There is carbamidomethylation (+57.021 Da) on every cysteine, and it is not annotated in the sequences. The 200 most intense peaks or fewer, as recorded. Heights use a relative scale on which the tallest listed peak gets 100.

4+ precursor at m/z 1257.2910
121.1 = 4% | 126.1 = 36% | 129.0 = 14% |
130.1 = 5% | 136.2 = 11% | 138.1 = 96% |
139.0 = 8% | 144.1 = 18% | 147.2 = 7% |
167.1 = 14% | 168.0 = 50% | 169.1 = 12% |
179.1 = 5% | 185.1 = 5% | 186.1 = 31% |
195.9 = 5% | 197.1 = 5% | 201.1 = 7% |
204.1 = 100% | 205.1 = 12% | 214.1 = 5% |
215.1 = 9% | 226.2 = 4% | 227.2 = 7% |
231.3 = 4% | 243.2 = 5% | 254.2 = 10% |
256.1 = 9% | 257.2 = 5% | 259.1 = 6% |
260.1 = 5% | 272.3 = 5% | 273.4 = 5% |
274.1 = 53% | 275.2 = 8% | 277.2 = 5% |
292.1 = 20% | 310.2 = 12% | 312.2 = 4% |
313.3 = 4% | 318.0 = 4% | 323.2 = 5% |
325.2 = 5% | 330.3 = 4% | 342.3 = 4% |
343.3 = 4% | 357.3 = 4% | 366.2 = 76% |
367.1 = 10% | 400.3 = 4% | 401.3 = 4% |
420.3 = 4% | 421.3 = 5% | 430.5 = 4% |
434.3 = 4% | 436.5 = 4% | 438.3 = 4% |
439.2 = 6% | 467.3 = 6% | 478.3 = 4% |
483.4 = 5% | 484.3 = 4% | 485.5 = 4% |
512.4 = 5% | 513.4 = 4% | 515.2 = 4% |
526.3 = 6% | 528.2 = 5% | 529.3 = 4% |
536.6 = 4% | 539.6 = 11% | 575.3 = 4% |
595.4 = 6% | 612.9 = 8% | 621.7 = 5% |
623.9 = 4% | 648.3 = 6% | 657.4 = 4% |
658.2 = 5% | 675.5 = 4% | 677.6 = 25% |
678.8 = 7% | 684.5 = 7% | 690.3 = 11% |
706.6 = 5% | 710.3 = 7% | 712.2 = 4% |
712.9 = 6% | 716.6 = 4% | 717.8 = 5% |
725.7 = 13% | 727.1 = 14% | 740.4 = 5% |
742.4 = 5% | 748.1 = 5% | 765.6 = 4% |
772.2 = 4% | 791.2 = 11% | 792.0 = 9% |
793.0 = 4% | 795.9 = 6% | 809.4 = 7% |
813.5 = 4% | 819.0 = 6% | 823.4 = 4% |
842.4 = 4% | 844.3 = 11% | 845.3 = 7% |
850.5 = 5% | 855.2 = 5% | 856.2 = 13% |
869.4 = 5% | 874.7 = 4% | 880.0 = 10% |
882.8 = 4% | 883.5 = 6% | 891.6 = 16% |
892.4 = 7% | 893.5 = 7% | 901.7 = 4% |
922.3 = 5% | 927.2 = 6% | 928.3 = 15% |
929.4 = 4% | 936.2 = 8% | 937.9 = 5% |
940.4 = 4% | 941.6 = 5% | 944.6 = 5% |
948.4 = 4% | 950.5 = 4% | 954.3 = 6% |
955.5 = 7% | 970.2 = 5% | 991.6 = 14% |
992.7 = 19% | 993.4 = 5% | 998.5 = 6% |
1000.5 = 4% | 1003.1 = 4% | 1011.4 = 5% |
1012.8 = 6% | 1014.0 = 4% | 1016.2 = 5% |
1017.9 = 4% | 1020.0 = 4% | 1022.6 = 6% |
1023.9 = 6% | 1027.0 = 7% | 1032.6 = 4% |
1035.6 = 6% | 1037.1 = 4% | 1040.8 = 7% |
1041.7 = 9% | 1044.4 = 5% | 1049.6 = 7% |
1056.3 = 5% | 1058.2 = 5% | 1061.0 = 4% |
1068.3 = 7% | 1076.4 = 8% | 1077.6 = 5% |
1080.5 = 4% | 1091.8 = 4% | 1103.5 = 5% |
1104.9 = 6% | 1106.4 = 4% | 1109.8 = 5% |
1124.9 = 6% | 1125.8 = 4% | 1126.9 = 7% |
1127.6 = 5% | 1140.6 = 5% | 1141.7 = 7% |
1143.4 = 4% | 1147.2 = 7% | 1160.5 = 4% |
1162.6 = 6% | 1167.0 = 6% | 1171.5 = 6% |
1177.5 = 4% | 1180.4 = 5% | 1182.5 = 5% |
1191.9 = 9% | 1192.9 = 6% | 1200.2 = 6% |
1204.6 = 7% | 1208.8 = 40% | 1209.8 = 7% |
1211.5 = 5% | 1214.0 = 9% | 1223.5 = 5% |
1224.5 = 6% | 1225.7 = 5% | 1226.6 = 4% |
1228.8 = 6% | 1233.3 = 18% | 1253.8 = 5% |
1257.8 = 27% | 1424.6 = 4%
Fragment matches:
* 310.2 = y2 +YK
* 439.2 = y3 +E
* 526.3 = y4 +S
* 710.3 = y6 +AL
* 809.4 = y7 +V
* 725.7 = y12++
* 1041.7 = y18++
* 254.2 = b2 +RP
* 438.3 = b4 +SP
* 575.3 = b5 +H
* 690.3 = b6 +D
* 948.4 = b8 +EE
* 1224.5 = b10 +EF
* 677.6 = b11++ +E
* 727.1 = b12++ +V
* 856.2 = b14++ +EE
* 891.6 = b15++ +A
* 991.6 = b17++ +AE
* 292.1 = y2-H2O
* 129.0 = a1 or y1-H2O
* 1233.3 = precursor-H3PO4++++
* 136.2 = immonium Y
* 1225.7 = b10 isotope
ID: RPSPHDEEEFEVEEAAEAQAEPKDGS[Phospho]PEAPAS[Phospho]PEREEVALSEYK, probability 99%
Precursor mass error: -0.8 ppm | Matched intensity: 14% | Protein's organism: Homo sapiens | Observed mass: 5025.135 Da | Order taken from the database: R1-P2, S3-P4, E9-F10, A16-E17, A18-S26, P27-S32, P33-E37, A39-L40, Y43-K44

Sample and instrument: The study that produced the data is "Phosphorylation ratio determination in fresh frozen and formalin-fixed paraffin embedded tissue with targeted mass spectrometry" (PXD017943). The biological source of the sample is Homo sapiens. Conditions of this sample: material: fresh frozen brain tissue; clinical group: normal brain. The experiment used Orbitrap Fusion Lumos as its mass spectrometer. Low-resolution MS/MS; allow 0.5 m/z on fragment masses.